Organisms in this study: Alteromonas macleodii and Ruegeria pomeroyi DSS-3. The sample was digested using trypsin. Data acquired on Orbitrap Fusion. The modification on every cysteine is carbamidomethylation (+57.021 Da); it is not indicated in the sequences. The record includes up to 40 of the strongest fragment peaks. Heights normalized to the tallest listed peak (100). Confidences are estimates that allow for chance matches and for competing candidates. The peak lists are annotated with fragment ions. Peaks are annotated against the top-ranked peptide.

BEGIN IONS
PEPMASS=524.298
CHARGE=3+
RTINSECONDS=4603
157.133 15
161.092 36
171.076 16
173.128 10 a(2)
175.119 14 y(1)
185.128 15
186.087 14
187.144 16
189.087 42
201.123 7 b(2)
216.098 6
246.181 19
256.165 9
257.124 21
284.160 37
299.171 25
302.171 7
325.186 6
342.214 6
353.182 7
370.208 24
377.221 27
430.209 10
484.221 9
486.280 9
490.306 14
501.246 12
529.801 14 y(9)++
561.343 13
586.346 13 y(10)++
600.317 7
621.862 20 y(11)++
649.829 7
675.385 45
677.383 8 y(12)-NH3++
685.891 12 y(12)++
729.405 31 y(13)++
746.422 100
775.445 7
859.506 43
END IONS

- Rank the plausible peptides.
  ISQAISLLERPTSR (confidence 0.90)
Further peaks fit a co-eluting peptide: STIANALMVK, charge 2, m/z 524.30; its peaks: b(2) 189.09, y(2) 246.18, b(3) 302.17, y(3) 377.22, y(4) 490.31, y(5) 561.34, y(6) 675.39, y(7) 746.42, y(8) 859.51